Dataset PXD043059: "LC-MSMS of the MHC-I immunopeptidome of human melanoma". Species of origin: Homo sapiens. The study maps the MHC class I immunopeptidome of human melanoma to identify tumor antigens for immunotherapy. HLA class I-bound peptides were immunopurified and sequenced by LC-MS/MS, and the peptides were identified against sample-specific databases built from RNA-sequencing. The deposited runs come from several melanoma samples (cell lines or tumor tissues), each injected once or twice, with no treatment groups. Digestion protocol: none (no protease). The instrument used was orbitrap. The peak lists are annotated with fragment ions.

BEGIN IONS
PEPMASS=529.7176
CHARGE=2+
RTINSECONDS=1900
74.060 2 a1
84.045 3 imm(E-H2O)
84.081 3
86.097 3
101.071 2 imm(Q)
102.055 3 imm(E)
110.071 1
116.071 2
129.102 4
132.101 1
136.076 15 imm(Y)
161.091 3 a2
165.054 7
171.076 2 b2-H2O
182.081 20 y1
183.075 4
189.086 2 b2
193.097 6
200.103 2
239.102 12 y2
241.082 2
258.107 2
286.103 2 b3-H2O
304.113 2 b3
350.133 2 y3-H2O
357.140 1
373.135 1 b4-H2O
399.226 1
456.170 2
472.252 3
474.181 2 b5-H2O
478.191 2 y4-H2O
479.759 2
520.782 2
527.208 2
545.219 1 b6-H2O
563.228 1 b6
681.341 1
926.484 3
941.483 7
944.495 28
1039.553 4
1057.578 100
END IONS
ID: TSDSTAQEGY
Confidence: almost certain, 99%
Modified residues: none
Chemical formula: C42H63N11O21
Error: +0.6 ppm
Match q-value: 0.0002
Taxon: Homo sapiens
Precursor neutral mass: 1057.421 Da